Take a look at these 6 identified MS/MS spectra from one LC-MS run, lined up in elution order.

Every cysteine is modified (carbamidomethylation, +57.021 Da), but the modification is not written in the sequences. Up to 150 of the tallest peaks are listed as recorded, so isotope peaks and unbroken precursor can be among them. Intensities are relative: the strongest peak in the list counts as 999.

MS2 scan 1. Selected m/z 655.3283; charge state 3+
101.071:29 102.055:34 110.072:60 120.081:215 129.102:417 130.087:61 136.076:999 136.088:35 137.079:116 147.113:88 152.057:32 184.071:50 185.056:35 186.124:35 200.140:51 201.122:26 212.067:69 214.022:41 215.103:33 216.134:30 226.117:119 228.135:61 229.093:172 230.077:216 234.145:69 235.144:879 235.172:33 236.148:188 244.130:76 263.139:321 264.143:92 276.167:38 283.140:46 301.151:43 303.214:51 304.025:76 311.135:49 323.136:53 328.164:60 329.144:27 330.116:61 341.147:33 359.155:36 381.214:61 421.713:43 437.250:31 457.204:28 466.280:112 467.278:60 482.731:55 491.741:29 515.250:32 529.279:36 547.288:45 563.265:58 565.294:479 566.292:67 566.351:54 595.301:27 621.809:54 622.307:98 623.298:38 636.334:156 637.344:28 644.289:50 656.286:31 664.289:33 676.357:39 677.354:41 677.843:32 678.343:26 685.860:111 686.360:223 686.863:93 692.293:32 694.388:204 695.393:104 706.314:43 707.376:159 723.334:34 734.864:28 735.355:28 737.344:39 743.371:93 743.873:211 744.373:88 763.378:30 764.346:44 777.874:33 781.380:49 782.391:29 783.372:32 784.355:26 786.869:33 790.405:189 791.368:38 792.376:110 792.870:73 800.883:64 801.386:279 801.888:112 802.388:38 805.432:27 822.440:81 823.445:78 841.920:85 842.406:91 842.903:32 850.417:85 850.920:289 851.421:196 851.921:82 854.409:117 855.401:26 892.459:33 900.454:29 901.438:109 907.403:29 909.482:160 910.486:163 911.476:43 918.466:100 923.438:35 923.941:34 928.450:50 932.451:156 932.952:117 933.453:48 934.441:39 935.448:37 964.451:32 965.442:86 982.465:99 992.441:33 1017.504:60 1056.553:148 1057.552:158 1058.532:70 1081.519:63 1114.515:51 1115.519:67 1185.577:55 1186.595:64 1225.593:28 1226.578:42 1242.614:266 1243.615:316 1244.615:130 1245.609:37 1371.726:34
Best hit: VYVDDKGEFSQEVYRK isolated at M+2
Chance of being right: 99%
Lower-ranked matches: nothing close
Matched intensity: 58% | Observed mass: 1962.963 Da (M+2 peak) | Residues whose order the peaks leave open: V1-Y2, E12-V13
Assignments: immonium Q (101.071), immonium E (102.055), immonium F (120.081), y1-H2O (129.102), y1-NH3 (130.087), immonium Y (136.076), immonium Y+i (137.079), y1 (147.113), a2 (235.144), a2+i (236.148), b2 (263.139), b2+i (264.143), DKG internal (301.151), y2 (303.214), DDK internal (359.155), y3 (466.280), y10(2+) (621.809), y10(2+)+i (622.307), y5-NH3 (677.354), y11(2+) (685.860), y11(2+)+i (686.360), y11(2+)+2i (686.863), y5 (694.388), y5+i (695.393), y12-NH3(2+) (734.864), y12(2+) (743.371), y12(2+)+i (743.873), y12(2+)+2i (744.373), y13-NH3(2+) (792.376), y13-NH3(2+)+i (792.870), y13(2+) (800.883), y13(2+)+i (801.386), y13(2+)+2i (801.888), y13(2+)+3i (802.388), y6-NH3 (805.432), y6 (822.440), y6+i (823.445), y14(2+) (850.417), y14(2+)+i (850.920), y14(2+)+2i (851.421), y14(2+)+3i (851.921), y7-NH3 (892.459), y7 (909.482), y7+i (910.486), y15-NH3(2+) (923.438), y15-NH3(2+)+i (923.941), y8 (1056.553), y8+i (1057.552), y9 (1185.577), y10-NH3 (1225.593), y10 (1242.614), y10+i (1243.615), y10+2i (1244.615), y10+3i (1245.609)

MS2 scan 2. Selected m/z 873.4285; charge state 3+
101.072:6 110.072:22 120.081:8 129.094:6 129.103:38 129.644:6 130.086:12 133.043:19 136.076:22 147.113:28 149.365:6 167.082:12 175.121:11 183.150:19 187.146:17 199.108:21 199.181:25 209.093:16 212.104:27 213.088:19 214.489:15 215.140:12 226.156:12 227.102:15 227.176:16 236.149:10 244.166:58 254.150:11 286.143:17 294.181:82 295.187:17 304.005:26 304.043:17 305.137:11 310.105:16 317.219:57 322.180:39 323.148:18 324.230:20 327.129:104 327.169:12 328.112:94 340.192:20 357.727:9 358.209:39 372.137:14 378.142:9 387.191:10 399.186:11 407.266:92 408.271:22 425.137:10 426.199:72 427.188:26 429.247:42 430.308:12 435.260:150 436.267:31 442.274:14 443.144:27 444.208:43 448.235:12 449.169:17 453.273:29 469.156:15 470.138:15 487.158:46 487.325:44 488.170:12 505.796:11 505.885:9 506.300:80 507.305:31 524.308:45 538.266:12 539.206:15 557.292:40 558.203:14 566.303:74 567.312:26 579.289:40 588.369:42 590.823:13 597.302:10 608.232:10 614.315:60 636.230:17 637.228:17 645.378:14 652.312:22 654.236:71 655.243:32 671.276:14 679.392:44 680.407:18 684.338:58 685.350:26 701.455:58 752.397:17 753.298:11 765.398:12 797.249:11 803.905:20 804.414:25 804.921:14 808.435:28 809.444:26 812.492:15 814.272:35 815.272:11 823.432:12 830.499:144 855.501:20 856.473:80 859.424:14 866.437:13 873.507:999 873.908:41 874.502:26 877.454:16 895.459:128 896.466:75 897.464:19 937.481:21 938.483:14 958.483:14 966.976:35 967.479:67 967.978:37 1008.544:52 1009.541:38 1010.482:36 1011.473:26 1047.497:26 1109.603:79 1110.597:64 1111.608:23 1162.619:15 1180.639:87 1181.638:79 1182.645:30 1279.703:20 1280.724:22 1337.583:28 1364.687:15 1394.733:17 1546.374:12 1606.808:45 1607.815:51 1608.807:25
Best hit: EPILACPNDPDDVATLSEIHANPK isolated at M+2
Chance of being right: 99%
Lower-ranked matches: nothing close
Matched intensity: 46% | Source protein: Aconitate hydratase B (acnB, A0AAI8QH17) | Observed mass: 2617.264 Da (M+2 peak) | Residues whose order the peaks leave open: E1-P2, P7-D9, P10-D11
Assignments: immonium H (110.072), y1-H2O (129.103), y1-NH3 (130.086), immonium C(cam) (133.043), y1 (147.113), a2 (199.108), b2-H2O (209.093), y2-H2O (226.156), b2 (227.102), y2 (244.166), DVA internal (286.143), b3-H2O (322.180), HAN internal (323.148), PIL internal (324.230), PND internal (327.129), DPD internal (328.112), b3 (340.192), y3 (358.209), CPN internal (372.137), DVAT internal (387.191), y4 (429.247), b4-H2O (435.260), b4-H2O+i (436.267), DPDD internal (443.144), y8(2+) (448.235), b4 (453.273), b5-H2O (506.300), b5-H2O+i (507.305), b5 (524.308), y5 (566.303), y5+i (567.312), y11(2+) (590.823), PNDPDD internal (654.236), PNDPDD internal+i (655.243), y6 (679.392), b6 (684.338), y15(2+) (803.905), y15(2+)+i (804.414), y15(2+)+2i (804.921), y7 (808.435), y7+i (809.444), y8-H2O (877.454), y8 (895.459), y8+i (896.466), y8+2i (897.464), y18(2+) (966.976), y18(2+)+i (967.479), y18(2+)+2i (967.978), y9 (1008.544), y9+i (1009.541), b9 (1010.482), y10 (1109.603), y10+i (1110.597), y10+2i (1111.608), y11-H2O (1162.619), y11 (1180.639), y11+i (1181.638), y11+2i (1182.645), y12 (1279.703), b12 (1337.583), y13 (1394.733), y15 (1606.808), y15+i (1607.815), y15+2i (1608.807)

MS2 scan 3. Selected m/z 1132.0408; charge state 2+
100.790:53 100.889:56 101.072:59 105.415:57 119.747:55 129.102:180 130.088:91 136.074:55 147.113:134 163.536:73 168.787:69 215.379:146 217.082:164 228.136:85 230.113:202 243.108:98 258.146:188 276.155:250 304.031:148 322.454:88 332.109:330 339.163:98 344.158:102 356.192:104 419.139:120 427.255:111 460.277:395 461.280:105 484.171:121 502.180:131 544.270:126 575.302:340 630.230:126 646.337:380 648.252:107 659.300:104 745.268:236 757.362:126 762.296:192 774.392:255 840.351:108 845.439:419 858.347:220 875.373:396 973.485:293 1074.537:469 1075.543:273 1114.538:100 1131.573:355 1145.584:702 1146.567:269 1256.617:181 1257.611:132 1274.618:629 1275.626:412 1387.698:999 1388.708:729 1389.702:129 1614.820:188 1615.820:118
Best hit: SEDSTQNILEATQAQADAIEK isolated at M+1
Chance of being right: 99%
Lower-ranked matches: nothing close
Matched intensity: 83% | Observed mass: 2262.067 Da (M+1 peak) | Residues whose order the peaks leave open: S1-E2, T5-Q6, A18-I19
Assignments: immonium Q (101.072), y1-H2O (129.102), y1-NH3 (130.088), y1 (147.113), b2 (217.082), TQ internal (230.113), QN internal (243.108), y2-H2O (258.146), y2 (276.155), b3 (332.109), TQN internal (344.158), QNI internal (356.192), b4 (419.139), ILEA internal (427.255), y4 (460.277), y4+i (461.280), b5-H2O (502.180), y5 (575.302), b6-H2O (630.230), y6 (646.337), b6 (648.252), b7-NH3 (745.268), y7-NH3 (757.362), b7 (762.296), y7 (774.392), y8 (845.439), b8-NH3 (858.347), b8 (875.373), y9 (973.485), y10 (1074.537), y10+i (1075.543), y11 (1145.584), y12-H2O (1256.617), y12-H2O+i (1257.611), y12 (1274.618), y12+i (1275.626), y13 (1387.698), y13+i (1388.708), y13+2i (1389.702), y15 (1614.820), y15+i (1615.820)

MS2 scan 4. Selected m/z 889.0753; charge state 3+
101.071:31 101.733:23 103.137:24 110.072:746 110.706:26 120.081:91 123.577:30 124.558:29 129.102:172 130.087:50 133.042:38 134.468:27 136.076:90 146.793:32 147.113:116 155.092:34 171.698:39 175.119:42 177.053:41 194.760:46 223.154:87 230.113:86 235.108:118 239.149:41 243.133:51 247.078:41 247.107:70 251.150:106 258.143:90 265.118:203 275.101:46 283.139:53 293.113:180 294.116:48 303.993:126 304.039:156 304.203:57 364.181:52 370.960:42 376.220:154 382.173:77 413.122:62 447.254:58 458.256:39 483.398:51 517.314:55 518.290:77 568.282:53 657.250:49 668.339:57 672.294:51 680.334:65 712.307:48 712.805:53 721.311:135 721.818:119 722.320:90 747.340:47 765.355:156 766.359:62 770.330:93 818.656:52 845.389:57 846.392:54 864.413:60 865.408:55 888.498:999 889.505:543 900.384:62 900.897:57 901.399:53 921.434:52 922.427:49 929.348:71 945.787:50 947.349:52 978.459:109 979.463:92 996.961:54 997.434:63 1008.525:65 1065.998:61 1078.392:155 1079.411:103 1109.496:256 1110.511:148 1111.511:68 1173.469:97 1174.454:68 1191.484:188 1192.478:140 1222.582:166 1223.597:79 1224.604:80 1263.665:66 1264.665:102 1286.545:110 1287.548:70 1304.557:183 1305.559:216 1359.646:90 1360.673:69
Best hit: EYIEHCDMLIHIMNVSCAATQK isolated at M+2
Chance of being right: 99%
Lower-ranked matches: nothing close
Matched intensity: 54% | Observed mass: 2664.204 Da (M+2 peak) | Residues whose order the peaks leave open: I3-H5, C6-D7, S16-C17, T20-Q21
Assignments: immonium Q (101.071), immonium H (110.072), y1-H2O (129.102), y1-NH3 (130.087), immonium C(cam) (133.042), immonium Y (136.076), y1 (147.113), IH-CO internal (223.154), TQ internal (230.113), IE internal (243.133), IH internal (251.150), y2-NH3 (258.143), a2 (265.118), b2-H2O (275.101), b2 (293.113), b2+i (294.116), y3 (376.220), HCD internal (413.122), y4 (447.254), y5 (518.290), b5 (672.294), y12(2+) (680.334), b11-H2O(2+) (712.307), b11-H2O(2+)+i (712.805), b11(2+) (721.311), b11(2+)+i (721.818), b11(2+)+2i (722.320), y7-H2O (747.340), y7 (765.355), y7+i (766.359), y21(3+) (845.389), y8 (864.413), b14(2+) (900.384), b7-H2O (929.348), b7 (947.349), y9 (978.459), y9+i (979.463), b8 (1078.392), y10 (1109.496), b9-H2O (1173.469), b9 (1191.484), b9+i (1192.478), y11 (1222.582), b10-H2O (1286.545), b10-H2O+i (1287.548), b10 (1304.557), b10+i (1305.559), y12 (1359.646)

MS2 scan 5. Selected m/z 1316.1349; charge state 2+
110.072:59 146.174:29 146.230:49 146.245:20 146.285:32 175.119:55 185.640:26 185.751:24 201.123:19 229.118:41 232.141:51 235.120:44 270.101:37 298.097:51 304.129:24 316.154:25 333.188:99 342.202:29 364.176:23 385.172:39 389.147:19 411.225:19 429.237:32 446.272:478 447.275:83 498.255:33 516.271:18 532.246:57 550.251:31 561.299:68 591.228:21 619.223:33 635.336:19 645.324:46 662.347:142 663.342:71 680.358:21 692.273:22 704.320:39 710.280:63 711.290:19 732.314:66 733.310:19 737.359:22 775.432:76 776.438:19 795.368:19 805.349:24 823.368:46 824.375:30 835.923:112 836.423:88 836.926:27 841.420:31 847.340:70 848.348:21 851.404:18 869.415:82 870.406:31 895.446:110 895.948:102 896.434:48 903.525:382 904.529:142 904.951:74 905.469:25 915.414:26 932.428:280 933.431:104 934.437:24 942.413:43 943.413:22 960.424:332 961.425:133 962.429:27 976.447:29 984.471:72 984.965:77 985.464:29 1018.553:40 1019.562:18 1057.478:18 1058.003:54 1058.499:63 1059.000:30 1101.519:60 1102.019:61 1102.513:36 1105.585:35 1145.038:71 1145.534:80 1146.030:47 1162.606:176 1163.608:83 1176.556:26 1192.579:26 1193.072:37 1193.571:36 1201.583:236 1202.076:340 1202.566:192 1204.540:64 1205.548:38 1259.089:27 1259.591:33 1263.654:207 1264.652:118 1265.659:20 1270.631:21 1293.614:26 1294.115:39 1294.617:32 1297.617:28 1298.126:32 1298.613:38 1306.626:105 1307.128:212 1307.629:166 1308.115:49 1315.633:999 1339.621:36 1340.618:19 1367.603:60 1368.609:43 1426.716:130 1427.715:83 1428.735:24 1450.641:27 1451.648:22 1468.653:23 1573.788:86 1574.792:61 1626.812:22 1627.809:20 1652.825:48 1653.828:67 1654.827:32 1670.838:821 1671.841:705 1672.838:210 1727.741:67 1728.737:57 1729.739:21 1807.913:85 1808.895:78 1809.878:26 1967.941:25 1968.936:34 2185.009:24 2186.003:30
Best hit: IDISSFCHPFYTGSDKITDITGR isolated at M+1
Chance of being right: 99%
Lower-ranked matches: nothing close
Matched intensity: 84% | Source protein: Large ribosomal subunit protein bL31 (rpmE, A0AAI8MMD8) | Observed mass: 2630.255 Da (M+1 peak) | Residues whose order the peaks leave open: none
Assignments: immonium H (110.072), y1 (175.119), a2 (201.123), b2 (229.118), y2 (232.141), HP internal (235.120), CH-CO internal (270.101), CH internal (298.097), y3 (333.188), b3 (342.202), b4-H2O (411.225), b4 (429.237), y4 (446.272), y4+i (447.275), b5-H2O (498.255), b5 (516.271), y5 (561.299), b6-H2O (645.324), y6 (662.347), y7 (775.432), y7+i (776.438), a7 (795.368), b7-H2O (805.349), b7 (823.368), b7+i (824.375), y15(2+) (835.923), y15(2+)+i (836.423), y15(2+)+2i (836.926), y16-H2O(2+) (895.446), y16-H2O(2+)+i (895.948), y8 (903.525), y8+i (904.529), a8 (932.428), a8+i (933.431), a8+2i (934.437), b8-H2O (942.413), b8-H2O+i (943.413), b8 (960.424), b8+i (961.425), b8+2i (962.429), b17-NH3(2+) (976.447), y17(2+) (984.471), y17(2+)+i (984.965), y17(2+)+2i (985.464), y9 (1018.553), y9+i (1019.562), b9 (1057.478), y18(2+) (1058.003), y18(2+)+i (1058.499), y18(2+)+2i (1059.000), y19(2+) (1101.519), y19(2+)+i (1102.019), y19(2+)+2i (1102.513), y10 (1105.585), y20(2+) (1145.038), y20(2+)+i (1145.534), y20(2+)+2i (1146.030), y11 (1162.606), y11+i (1163.608), a10 (1176.556), y21-H2O(2+) (1192.579), y21-H2O(2+)+i (1193.072), y21-H2O(2+)+2i (1193.571), y21(2+) (1201.583), y21(2+)+i (1202.076), b10 (1204.540), b10+i (1205.548), y22(2+) (1259.089), y22(2+)+i (1259.591), y12 (1263.654), y12+i (1264.652), y12+2i (1265.659), parent-H2O(2+) (1306.626), parent-NH3(2+) (1307.128), parent-NH3(2+)+i (1307.629), parent(2+) (1315.633), a11 (1339.621), a11+i (1340.618), b11 (1367.603), b11+i (1368.609), y13 (1426.716), y13+i (1427.715), b12-H2O (1450.641), b12-H2O+i (1451.648), b12 (1468.653), y14 (1573.788), y14+i (1574.792), y15-H2O (1652.825), y15-H2O+i (1653.828), y15-H2O+2i (1654.827), y15 (1670.838), y15+i (1671.841), y15+2i (1672.838), b15 (1727.741), b15+i (1728.737), b15+2i (1729.739), y16 (1807.913), y17 (1967.941), y17+i (1968.936), b19 (2185.009), b19+i (2186.003)

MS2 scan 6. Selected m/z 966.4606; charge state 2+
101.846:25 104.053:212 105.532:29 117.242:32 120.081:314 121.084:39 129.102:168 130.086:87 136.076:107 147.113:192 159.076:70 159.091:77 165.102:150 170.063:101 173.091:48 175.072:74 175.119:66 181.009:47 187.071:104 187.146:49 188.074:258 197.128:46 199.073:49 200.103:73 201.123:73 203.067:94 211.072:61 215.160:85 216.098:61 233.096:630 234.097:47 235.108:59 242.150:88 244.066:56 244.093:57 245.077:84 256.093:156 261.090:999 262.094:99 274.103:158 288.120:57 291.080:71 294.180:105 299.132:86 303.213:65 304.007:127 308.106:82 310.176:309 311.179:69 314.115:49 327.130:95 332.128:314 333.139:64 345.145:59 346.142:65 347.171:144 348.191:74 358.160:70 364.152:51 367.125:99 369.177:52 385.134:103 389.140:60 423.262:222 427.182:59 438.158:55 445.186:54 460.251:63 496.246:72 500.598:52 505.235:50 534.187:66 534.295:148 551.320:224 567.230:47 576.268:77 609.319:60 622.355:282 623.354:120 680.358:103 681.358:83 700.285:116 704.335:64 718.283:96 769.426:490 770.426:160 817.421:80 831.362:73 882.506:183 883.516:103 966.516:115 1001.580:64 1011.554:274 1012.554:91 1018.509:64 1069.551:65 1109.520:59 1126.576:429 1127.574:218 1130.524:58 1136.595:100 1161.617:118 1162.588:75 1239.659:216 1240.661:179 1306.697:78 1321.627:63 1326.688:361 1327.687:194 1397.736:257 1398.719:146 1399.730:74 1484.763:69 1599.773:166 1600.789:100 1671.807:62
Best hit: MEAN[+0.9840]SASLDEIFAQLYK isolated at M+1
Chance of being right: 90%
Lower-ranked matches: nothing close
Matched intensity: 65% | Source protein: Methyl-accepting chemotaxis protein (HCBAA847_2154, A0AAI8MPM4) | Observed mass: 1930.907 Da (M+1 peak) | Residues whose order the peaks leave open: M1-E2
Assignments: immonium M (104.053), immonium F (120.081), immonium F+i (121.084), y1-H2O (129.102), y1-NH3 (130.086), immonium Y (136.076), y1 (147.113), SA internal (159.076), N[+0.9840]S-CO internal (175.072), AN[+0.9840] internal (187.071), AQ internal (200.103), SL internal (201.123), N[+0.9840]S internal (203.067), a2 (233.096), a2+i (234.097), QL internal (242.150), DE internal (245.077), AN[+0.9840]S-H2O internal (256.093), b2 (261.090), b2+i (262.094), AN[+0.9840]S internal (274.103), y2 (310.176), y2+i (311.179), b3-H2O (314.115), b3 (332.128), FAQ internal (347.171), LDE internal (358.160), y3 (423.262), b5 (534.187), y4-NH3 (534.295), y4 (551.320), y5 (622.355), y5+i (623.354), y6 (769.426), y6+i (770.426), y7 (882.506), y7+i (883.516), y8 (1011.554), y8+i (1012.554), y9 (1126.576), y9+i (1127.574), y10 (1239.659), y10+i (1240.661), y11 (1326.688), y11+i (1327.687), y12 (1397.736), y13 (1484.763), y14 (1599.773), y14+i (1600.789)

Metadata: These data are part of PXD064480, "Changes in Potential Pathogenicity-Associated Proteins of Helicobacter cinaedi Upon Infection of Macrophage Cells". The specimen is from Helicobacter cinaedi CCUG 18818 = ATCC BAA-847. The sample: strain: ATCC BAA-847. The protease here was trypsin. Run on Q Exactive HF.